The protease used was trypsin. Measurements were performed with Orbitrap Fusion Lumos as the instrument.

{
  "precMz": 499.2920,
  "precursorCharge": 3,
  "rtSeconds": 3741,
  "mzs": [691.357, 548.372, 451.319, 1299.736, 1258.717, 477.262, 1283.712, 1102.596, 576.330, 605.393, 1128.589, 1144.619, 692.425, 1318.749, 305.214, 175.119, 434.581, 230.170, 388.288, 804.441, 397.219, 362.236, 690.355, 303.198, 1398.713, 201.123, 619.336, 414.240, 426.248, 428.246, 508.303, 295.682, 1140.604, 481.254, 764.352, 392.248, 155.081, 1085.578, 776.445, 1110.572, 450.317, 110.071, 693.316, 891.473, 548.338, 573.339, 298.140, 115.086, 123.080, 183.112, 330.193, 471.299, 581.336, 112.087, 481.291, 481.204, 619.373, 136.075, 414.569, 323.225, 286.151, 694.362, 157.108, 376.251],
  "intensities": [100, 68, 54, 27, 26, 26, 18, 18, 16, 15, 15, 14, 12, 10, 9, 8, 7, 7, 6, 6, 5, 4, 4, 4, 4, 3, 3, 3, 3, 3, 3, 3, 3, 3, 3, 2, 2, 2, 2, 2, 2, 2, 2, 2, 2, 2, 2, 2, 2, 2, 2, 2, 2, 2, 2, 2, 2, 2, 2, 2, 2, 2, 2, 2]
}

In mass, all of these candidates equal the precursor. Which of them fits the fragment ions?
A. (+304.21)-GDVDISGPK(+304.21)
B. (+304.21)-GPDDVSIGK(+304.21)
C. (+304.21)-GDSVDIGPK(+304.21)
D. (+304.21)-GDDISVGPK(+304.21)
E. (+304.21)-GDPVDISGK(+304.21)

Which one? A, (+304.21)-GDVDISGPK(+304.21). Matched b and y ions per candidate: 11 for A, 2 for B, 7 for C, 7 for D and 3 for E.

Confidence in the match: 99%
Labelled peaks: int. GP (155.081) | int. IS-H2O (183.112) | int. IS (201.123) | y3++ (303.198) | cleaved tag (305.214) | b1 (362.236) | y1 (451.319) | b2 (477.262) | a3 (548.338) | y2 (548.372) | b3 (576.330) | y3 (605.393) | b4 (691.357) | y4 (692.425) | a5 (776.445) | b5 (804.441) | b6 (891.473)